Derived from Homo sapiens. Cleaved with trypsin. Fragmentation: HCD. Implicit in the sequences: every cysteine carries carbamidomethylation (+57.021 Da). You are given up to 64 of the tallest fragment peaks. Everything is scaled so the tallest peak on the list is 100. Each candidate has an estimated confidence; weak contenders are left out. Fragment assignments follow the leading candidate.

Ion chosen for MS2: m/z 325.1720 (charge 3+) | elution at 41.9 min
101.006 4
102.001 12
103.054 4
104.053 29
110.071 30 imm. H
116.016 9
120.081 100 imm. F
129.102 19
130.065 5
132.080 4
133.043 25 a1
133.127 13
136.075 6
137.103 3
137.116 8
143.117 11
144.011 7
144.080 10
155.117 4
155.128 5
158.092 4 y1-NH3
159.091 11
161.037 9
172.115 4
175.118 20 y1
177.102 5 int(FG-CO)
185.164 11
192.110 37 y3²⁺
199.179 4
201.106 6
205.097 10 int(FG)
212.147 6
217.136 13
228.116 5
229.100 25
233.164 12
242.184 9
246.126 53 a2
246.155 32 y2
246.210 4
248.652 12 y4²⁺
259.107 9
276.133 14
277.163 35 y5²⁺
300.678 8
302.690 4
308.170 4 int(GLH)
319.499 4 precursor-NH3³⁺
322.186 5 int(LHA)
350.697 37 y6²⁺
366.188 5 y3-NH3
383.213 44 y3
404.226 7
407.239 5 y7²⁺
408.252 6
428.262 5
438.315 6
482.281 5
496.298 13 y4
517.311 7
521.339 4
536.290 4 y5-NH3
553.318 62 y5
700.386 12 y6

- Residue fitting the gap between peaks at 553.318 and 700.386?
  The gap comes to 147.068. The residue that fits is phenylalanine (F), residue mass 147.068.

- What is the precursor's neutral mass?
  972.494 Da, where the mass equals 3 times (m/z − 1.00728).

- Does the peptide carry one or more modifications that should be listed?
  No reportable modification.

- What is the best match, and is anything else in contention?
  1) CLFGLHAR [confident]